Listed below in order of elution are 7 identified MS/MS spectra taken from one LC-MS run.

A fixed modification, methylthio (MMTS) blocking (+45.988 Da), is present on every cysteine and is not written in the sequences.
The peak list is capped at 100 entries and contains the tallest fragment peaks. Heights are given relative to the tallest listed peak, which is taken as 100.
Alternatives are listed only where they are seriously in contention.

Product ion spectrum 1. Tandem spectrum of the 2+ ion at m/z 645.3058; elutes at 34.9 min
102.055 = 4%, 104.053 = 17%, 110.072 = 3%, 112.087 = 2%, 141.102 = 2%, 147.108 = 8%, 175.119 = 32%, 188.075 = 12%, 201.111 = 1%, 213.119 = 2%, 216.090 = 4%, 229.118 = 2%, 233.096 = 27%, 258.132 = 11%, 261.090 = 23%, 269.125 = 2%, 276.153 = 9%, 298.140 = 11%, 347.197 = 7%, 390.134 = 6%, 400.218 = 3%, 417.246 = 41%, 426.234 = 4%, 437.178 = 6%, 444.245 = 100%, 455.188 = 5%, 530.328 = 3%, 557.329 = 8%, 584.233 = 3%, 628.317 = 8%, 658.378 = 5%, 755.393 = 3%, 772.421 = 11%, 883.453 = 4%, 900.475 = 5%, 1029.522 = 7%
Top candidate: MEEQNTIPAEK - almost certain
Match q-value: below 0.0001
Ion assignments: 102.055 E immonium; 104.053 M immonium; 233.096 a2; 261.090 b2; 276.153 y2; 298.140 int PAE; 347.197 y3; 390.134 b3; 426.234 y4-H2O; 444.245 y4; 557.329 y5; 658.378 y6; 755.393 y7-NH3; 772.421 y7; 883.453 y8-NH3; 900.475 y8; 1029.522 y9

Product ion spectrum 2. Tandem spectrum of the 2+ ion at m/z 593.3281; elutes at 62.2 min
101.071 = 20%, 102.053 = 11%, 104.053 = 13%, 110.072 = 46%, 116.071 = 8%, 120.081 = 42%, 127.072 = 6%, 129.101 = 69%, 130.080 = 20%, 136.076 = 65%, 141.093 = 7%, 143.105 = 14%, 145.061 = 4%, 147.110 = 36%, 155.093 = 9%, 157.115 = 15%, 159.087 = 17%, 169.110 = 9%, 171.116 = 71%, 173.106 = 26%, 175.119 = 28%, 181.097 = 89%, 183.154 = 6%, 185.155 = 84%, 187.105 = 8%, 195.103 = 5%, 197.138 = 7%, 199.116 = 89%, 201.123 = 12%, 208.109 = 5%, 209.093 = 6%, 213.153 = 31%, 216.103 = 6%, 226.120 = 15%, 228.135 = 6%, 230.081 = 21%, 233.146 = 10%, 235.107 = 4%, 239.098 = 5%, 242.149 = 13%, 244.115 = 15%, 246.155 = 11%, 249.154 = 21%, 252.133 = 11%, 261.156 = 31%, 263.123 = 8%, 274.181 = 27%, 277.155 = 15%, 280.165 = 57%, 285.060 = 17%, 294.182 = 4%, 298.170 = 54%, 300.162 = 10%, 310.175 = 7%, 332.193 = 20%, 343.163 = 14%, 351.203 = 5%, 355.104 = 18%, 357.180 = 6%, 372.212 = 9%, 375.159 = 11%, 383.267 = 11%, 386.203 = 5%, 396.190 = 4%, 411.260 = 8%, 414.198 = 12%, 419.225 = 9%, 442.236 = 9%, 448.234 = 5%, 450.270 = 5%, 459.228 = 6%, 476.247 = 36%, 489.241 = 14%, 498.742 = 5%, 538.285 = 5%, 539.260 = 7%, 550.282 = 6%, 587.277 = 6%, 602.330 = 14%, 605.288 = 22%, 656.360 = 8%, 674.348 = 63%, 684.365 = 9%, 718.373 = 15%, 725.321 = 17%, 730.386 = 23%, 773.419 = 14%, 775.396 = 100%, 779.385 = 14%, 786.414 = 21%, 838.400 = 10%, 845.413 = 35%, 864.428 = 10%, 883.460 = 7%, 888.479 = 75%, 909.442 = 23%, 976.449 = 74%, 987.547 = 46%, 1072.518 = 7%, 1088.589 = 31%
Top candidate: PTVLGLEGSANK - almost certain
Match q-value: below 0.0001 | Taxon: Gallus gallus
Ion assignments: 129.101 y1-H2O; 147.110 y1; 181.097 b2-H2O; 261.156 y2; 280.165 b3-H2O; 332.193 y3; 383.267 a4; 411.260 b4; 419.225 y4; 450.270 b5-H2O; 476.247 y5; 587.277 y6-H2O; 605.288 y6; 718.373 y7; 775.396 y8; 888.479 y9; 987.547 y10; 1088.589 y11

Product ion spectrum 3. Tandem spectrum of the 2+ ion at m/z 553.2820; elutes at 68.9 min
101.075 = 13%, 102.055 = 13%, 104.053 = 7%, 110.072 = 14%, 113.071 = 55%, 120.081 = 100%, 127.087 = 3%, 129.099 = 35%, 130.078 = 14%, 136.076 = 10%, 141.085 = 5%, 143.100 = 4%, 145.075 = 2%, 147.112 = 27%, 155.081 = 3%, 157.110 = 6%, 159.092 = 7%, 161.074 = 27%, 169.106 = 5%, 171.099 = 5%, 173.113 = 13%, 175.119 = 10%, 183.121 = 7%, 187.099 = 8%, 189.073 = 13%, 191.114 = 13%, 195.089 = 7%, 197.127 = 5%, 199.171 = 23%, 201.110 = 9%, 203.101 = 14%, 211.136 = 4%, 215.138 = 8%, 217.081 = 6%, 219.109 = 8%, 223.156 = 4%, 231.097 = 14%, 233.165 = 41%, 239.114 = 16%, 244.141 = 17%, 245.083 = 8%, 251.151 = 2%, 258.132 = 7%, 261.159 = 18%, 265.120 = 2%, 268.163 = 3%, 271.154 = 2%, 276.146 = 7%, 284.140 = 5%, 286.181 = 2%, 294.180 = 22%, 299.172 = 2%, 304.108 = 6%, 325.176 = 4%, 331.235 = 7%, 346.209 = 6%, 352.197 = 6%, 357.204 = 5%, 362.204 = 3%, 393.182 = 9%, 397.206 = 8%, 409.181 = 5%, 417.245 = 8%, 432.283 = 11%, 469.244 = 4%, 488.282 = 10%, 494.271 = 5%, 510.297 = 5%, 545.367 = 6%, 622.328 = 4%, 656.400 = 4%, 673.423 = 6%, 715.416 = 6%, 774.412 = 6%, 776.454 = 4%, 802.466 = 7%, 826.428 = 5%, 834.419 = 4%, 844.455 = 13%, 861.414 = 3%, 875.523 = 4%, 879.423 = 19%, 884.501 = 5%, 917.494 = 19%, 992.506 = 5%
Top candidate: GMDEQLTALK - highly likely
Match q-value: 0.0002 | Taxon: Gallus gallus
Ion assignments: 102.055 E immonium; 104.053 M immonium; 147.112 y1; 161.074 a2; 189.073 b2; 331.235 y3; 432.283 y4; 545.367 y5; 656.400 y6-NH3; 673.423 y6; 802.466 y7; 917.494 y8
Another precursor seems to contribute: FLENLAAAQK (2+, m/z 552.80): 261.159 b2; 346.209 y3; 417.245 y4; 488.282 y5; 715.416 y7; 844.455 y8

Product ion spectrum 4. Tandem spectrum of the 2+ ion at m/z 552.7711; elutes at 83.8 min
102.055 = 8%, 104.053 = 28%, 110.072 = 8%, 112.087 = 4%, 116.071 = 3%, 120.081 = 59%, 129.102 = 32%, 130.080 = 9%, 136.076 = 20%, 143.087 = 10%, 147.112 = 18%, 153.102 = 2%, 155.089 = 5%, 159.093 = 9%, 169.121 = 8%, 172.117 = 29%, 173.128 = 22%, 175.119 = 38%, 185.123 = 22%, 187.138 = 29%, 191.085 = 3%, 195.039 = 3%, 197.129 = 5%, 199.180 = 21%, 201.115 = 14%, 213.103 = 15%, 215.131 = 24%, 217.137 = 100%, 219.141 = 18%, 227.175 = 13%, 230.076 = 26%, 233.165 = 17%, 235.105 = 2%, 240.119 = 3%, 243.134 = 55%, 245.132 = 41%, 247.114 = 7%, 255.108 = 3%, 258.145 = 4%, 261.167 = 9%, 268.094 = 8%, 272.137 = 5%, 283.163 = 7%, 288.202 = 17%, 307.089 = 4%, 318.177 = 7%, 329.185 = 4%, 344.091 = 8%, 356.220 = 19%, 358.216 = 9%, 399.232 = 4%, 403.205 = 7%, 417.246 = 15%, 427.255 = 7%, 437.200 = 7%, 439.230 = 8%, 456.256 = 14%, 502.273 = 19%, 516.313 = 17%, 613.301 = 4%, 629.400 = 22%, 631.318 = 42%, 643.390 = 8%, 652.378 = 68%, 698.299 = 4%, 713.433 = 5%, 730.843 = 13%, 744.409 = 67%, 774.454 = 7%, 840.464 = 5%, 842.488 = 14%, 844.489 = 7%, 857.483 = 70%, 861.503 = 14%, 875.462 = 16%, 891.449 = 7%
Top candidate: DNMDLVEIR - highly likely
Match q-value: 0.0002 | Taxon: Gallus gallus
Ion assignments: 102.055 E immonium; 104.053 M immonium; 112.087 R-NH3 immonium; 175.119 y1; 230.076 b2; 288.202 y2; 344.091 b3-NH3; 399.232 y3-H2O; 417.246 y3; 516.313 y4; 629.400 y5; 875.462 y7
Another precursor seems to contribute: MILLEVNNR (2+, m/z 551.31): 245.132 b2; 358.216 b3; 403.205 y3; 502.273 y4; 631.318 y5; 857.483 y7

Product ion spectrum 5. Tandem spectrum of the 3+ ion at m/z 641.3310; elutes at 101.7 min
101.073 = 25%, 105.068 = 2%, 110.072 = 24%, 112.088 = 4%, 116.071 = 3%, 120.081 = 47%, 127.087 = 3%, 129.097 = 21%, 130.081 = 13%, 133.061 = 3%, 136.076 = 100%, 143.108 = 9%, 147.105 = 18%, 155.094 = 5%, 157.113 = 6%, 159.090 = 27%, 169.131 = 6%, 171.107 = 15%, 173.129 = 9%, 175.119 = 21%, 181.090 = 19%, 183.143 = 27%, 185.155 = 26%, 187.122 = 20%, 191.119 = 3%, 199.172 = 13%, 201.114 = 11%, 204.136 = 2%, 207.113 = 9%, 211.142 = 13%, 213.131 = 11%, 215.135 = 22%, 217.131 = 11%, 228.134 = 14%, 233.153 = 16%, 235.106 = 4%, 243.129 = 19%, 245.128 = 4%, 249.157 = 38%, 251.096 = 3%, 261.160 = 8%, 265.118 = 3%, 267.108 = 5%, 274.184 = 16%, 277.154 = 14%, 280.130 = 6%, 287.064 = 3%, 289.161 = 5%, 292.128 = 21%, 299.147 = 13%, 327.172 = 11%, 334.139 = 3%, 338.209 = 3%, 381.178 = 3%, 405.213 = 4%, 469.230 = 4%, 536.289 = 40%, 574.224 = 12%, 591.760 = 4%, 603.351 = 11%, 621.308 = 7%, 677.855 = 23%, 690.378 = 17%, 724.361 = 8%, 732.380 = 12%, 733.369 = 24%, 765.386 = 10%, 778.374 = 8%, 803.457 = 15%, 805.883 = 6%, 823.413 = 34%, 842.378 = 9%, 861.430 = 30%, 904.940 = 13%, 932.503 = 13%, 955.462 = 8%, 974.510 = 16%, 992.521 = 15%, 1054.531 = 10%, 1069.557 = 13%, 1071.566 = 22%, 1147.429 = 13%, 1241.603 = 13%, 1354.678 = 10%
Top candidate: IYYQLGDHELSLSEVR - highly likely
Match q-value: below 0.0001 | Taxon: Gallus gallus
Ion assignments: 110.072 H immonium; 112.088 R-NH3 immonium; 136.076 Y immonium; 175.119 y1; 249.157 a2; 274.184 y2; 277.154 b2; 405.213 int YQL; 603.351 y5; 621.308 y11^2; 677.855 y12^2; 690.378 y6; 733.369 y13-NH3^2; 803.457 y7; 823.413 y14^2; 904.940 y15^2; 932.503 y8; 1069.557 y9; 1241.603 y11; 1354.678 y12

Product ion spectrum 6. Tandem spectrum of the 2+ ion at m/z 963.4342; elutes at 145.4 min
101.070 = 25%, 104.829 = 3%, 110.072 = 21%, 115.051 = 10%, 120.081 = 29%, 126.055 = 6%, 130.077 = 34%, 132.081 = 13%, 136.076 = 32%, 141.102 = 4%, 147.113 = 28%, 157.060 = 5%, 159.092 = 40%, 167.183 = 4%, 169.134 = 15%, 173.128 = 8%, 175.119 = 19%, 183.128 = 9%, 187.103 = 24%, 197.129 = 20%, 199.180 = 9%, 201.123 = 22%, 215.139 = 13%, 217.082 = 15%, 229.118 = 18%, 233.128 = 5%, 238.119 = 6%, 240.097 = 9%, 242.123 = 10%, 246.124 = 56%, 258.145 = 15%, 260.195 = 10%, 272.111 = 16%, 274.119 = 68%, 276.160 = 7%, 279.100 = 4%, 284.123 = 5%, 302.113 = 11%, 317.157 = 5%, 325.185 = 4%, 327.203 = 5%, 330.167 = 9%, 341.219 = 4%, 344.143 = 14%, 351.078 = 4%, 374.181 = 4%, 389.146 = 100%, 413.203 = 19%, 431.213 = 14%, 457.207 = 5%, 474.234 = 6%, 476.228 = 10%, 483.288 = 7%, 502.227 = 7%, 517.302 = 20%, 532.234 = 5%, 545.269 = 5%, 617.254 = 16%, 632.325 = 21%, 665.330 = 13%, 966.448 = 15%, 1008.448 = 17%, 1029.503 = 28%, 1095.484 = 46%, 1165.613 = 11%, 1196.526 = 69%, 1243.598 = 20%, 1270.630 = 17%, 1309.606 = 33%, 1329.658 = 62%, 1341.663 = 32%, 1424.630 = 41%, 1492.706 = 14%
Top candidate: SWDIDLTSCNLDEQLK - almost certain
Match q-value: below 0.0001 | Taxon: Gallus gallus
Ion assignments: 101.070 Q immonium; 147.113 y1; 159.092 W immonium; 197.129 int LT-H2O; 201.123 int DI-CO; 215.139 int LT; 229.118 int DI; 246.124 a2; 260.195 y2; 274.119 b2; 302.113 int WD; 330.167 int DLT; 344.143 int DID; 351.078 int SCN; 389.146 b3; 474.234 a4; 502.227 b4; 517.302 y4; 617.254 b5; 632.325 y5; 1008.448 y8; 1095.484 y9; 1196.526 y10; 1309.606 y11; 1424.630 y12

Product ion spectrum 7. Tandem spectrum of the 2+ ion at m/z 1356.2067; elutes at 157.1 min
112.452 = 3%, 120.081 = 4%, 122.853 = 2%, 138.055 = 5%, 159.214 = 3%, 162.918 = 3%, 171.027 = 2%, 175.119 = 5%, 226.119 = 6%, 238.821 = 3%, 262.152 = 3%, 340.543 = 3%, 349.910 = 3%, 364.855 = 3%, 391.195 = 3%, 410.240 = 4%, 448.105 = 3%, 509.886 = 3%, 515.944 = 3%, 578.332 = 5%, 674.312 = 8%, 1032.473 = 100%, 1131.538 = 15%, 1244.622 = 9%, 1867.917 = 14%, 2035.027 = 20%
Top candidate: VTITNFPAPQAIDVLVPNFPADESR - highly likely
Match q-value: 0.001
Ion assignments: 120.081 F immonium; 175.119 y1; 226.119 int PQ; 262.152 y2; 391.195 y3; 410.240 int PQAI; 578.332 int PAPQAI; 674.312 y6; 1032.473 y9; 1131.538 y10; 1244.622 y11

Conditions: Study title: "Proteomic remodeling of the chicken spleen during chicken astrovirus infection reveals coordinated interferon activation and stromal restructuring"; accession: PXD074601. The sample comes from Gallus gallus. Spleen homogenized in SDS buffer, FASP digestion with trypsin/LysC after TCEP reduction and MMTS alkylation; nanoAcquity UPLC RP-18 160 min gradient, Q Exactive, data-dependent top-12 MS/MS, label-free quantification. Experimental condition: strain: specific-pathogen-free White Leghorn; material: spleen; time: 4 days post-infection. Proteolysis was carried out with trypsin. The mass spectrometer was Q Exactive.